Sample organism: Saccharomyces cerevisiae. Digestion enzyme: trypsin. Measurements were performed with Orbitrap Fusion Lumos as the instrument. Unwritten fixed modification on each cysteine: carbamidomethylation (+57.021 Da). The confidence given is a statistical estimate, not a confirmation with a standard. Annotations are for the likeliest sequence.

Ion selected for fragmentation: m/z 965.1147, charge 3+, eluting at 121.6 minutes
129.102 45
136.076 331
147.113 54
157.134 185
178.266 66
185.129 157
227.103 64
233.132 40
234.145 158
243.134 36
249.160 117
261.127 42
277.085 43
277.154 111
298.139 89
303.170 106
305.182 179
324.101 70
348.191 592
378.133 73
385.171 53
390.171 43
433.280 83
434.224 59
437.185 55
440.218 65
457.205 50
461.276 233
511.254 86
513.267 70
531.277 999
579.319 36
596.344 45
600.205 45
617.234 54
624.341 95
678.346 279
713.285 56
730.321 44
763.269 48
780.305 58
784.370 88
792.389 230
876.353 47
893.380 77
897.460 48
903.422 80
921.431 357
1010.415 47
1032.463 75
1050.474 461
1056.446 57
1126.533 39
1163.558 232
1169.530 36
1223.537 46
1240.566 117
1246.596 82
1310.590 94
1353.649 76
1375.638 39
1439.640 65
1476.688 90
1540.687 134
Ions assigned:
  147.113 y1
  234.145 y2
  305.182 y3
  434.224 y4
  531.277 y5
  678.346 y6
  792.389 y7
  921.431 y8
  1050.474 y9
  1163.558 y10
  1310.590 y11
  1439.640 y12
  1540.687 y13
  185.129 b2
  348.191 b3
  461.276 b4
  624.341 b5
  784.370 b6
  897.460 b7
  1126.533 b9
  1240.566 b10
  1353.649 b11
  129.102 y1-H2O
  513.267 y5-H2O
  903.422 y8-H2O
  1032.463 y9-H2O
  1246.596 y11-CH4SO
  1375.638 y12-CH4SO
  1476.688 y13-CH4SO
  1223.537 b10-NH3
  157.134 a2
  433.280 a4
  596.344 a5
  227.103 internal PE
  233.132 internal M[+15.9949]L-CO
  243.134 internal LE
  249.160 internal IY-CO
  261.127 internal M[+15.9949]L
  277.085 internal EM[+15.9949]
  277.154 internal IY
  298.139 internal PEA
  324.101 internal YC
  378.133 internal TEM[+15.9949]
  385.171 internal PEAS
  390.171 internal EM[+15.9949]L
  437.185 internal LYC
  440.218 internal YLY
  457.205 internal LDNN
  136.076 immonium Y
Possible identities:
1. AIYLYCLDNNITEM[+15.9949]LEENFPEASK (confident)
Formula: C127H193N29O44S2; Theoretical neutral mass: 2892.3198 Da; Precursor mass error: +0.9 ppm; Backbone bonds with an ion: 21 of 23; Neutral mass: 2892.322 Da